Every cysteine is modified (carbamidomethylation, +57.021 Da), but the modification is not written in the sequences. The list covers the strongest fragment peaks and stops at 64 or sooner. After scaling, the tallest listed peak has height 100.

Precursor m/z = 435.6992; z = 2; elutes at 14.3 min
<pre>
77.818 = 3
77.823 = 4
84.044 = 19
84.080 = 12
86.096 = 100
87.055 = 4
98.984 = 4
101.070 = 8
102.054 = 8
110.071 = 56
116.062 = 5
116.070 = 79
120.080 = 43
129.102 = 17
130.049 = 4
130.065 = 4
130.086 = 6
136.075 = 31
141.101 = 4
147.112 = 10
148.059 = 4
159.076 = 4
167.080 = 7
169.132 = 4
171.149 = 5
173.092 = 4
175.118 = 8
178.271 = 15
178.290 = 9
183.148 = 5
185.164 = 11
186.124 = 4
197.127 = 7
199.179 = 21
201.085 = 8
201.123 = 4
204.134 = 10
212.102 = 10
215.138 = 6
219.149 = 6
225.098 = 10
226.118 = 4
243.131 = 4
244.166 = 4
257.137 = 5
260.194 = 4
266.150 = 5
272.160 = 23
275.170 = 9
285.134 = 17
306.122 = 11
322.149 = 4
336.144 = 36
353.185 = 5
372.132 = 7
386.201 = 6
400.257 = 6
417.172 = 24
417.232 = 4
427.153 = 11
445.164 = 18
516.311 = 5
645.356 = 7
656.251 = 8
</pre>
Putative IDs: {"HFCPNVP": "80%", "anything else": "20%"}
Marked peaks:
y1 116.07
y2 215.14
b2 285.13
b3 445.16
y2-H2O 197.13
b3-H2O 427.15
a2 257.14
a3 417.17
int CPN 372.13
immonium N 87.06
immonium H 110.07
immonium F 120.08

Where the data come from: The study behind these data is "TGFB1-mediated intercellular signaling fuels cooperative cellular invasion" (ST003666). The material is from Homo sapiens. Recorded for this sample: material: conditioned medium; strain: leader subpopulation. Protein digestion was performed with trypsin. The peptide ions were fragmented by HCD; the mass spectrometer was Thermo Orbitrap Fusion Lumos Tribrid.